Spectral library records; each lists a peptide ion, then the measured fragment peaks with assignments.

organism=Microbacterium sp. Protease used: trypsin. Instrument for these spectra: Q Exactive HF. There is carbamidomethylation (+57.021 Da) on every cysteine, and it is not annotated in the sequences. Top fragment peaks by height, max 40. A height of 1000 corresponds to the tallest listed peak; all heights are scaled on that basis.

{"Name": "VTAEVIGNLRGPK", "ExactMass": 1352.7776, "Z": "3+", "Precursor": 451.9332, "peaks": [[128.11, 485], [129.10, 171, "y1-H2O"], [136.08, 732], [138.09, 53], [145.10, 217], [155.08, 112], [171.15, 79], [173.09, 487], [173.13, 713, "a2"], [183.11, 297, "b2-H2O"], [185.16, 177], [193.10, 95], [199.18, 86], [201.09, 591], [201.12, 411, "b2"], [221.09, 323], [229.12, 130], [255.14, 51], [272.17, 95], [300.16, 394, "AEV internal"], [302.13, 329, "TAE internal"], [334.17, 160], [386.21, 92], [401.20, 146, "b4"], [427.76, 150, "y8++"], [457.25, 569], [477.30, 131, "y9++"], [570.33, 654], [577.34, 171, "y11++"], [627.86, 105, "y12++"], [683.42, 148], [684.41, 113, "y6"], [704.44, 88], [724.41, 109, "y7-NH3"], [726.43, 77], [740.44, 388], [741.44, 1000, "y7"], [854.52, 692, "y8"], [953.59, 231, "y9"], [1082.64, 85, "y10"]]}
Estimated confidence: confident, 99%

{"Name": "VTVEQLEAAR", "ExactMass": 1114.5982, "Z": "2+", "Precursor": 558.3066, "peaks": [[86.10, 101, "imm L/I"], [101.07, 63, "imm Q"], [128.11, 224], [155.12, 72], [173.13, 960, "a2"], [175.12, 274, "y1"], [183.11, 521, "b2-H2O"], [193.61, 69], [201.12, 749, "b2"], [246.16, 70, "y2"], [282.18, 337, "b3-H2O"], [317.19, 308, "y3"], [446.24, 239, "y4"], [670.35, 104, "y6-NH3"], [687.38, 743, "y6"], [798.40, 101, "y7-H2O"], [816.42, 1000, "y7"], [915.49, 971, "y8"], [1016.54, 309, "y9"]]}
Estimated confidence: confident, 99%